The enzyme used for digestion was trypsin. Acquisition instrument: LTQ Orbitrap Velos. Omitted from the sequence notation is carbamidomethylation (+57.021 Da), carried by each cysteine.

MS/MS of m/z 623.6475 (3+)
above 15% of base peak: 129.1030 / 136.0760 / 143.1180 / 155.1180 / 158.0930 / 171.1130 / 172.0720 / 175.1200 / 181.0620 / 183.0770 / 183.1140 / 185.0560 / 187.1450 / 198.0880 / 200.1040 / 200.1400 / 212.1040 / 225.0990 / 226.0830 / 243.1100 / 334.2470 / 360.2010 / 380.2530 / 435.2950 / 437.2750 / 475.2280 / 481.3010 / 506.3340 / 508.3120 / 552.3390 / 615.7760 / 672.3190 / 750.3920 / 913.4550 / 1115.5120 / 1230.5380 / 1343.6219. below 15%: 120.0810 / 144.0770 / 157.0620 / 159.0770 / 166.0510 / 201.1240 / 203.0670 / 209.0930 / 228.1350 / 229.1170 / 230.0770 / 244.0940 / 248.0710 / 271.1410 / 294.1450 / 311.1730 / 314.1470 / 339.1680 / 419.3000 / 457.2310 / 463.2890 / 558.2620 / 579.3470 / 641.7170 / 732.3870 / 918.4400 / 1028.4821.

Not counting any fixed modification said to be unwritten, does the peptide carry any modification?
No, none.

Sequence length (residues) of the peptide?
Number of residues: 16.

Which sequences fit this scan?
#1 VAQNILDSDYKFDNAR 99%

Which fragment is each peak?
{"175.12": "y1", "360.20": "y3", "136.08": "imm Y", "1230.54": "y10", "143.12": "a2", "158.09": "y1-NH3", "913.46": "y7", "750.39": "y6", "1115.51": "y9", "171.11": "b2", "1343.62": "y11", "475.23": "y4", "672.32": "y11++", "615.78": "y10++", "558.26": "y9++", "314.15": "internal AQN", "732.39": "y6-H2O", "457.23": "y7++", "1028.48": "y8", "120.08": "imm F"}